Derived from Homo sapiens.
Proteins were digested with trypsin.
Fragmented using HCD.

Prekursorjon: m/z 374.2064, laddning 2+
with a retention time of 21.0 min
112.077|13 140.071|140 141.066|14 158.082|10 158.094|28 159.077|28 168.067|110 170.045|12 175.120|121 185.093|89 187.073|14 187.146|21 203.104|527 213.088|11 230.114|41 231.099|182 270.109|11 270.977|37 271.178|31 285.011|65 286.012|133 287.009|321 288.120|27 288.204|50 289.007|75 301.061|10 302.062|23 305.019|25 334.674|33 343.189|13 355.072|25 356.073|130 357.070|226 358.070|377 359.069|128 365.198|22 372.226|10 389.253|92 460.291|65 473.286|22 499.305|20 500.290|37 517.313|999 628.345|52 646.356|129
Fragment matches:
* 175.120 = y1+ +R
* 288.204 = y2+ +L
* 389.253 = y3+ +T
* 460.291 = y4+ +A
* 517.313 = y5+ +G
* 646.356 = y6+ +E
* 231.099 = b2+ +TE
* 288.120 = b3+ +G
* 158.094 = y1-NH3+
* 271.178 = y2-NH3+
* 372.226 = y3-NH3+
* 499.305 = y5-H2O+
* 500.290 = y5-NH3+
* 628.345 = y6-H2O+
* 213.088 = b2-H2O+
* 270.109 = b3-H2O+
* 203.104 = a2+
* 365.198 = prec-H2O++
* 159.077 = internal EG-CO
* 187.073 = internal EG
* 230.114 = internal GAT
Hits: {"TEGATLR": "99%"}
Modifications: none; Formula: C30H54N10O12; Monoisotopic mass: 746.3923 Da; Precursor mass error: +8.0 ppm; Backbone bonds with an ion: 6 of 6; Taxon: Homo sapiens; Measured neutral mass: 746.398 Da